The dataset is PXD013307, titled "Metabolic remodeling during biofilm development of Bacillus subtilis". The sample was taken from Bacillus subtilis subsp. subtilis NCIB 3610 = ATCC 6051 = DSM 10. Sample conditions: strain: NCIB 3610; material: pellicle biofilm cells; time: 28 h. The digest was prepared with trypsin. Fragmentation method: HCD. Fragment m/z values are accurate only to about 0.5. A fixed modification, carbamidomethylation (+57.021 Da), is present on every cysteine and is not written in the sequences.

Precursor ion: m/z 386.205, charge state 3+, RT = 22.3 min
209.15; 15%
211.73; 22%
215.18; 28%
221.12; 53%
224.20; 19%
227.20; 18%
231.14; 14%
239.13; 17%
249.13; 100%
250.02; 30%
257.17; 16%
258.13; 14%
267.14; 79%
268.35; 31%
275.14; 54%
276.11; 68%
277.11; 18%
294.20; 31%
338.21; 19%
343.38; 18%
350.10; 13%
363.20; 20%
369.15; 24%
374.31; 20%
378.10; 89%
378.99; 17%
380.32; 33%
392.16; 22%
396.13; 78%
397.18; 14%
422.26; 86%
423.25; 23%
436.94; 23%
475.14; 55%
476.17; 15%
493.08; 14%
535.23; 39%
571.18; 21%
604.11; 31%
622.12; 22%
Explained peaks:
mz,ion
275.14,y_2
422.26,y_3
211.73,y_3++
535.23,y_4
267.14,b_2
396.13,b_3
493.08,b_4
622.12,b_5
257.17,y_2-H2O
378.10,b_3-H2O
380.32,parent-H2O+++
378.99,b_3-H2O isotope
397.18,b_3 isotope
423.25,y_3 isotope
Possible peptides:
- EHEPELFKK (almost certain, 99%)
Modifications: none
Cleavages seen: 6 of 8
Protein match: Xylulose kinase (xylB, P39211)
Protein positions: 142-150
Taxon: Bacillus subtilis
Observed mass: 1155.593 Da
Stretches of unproven order: E1-H2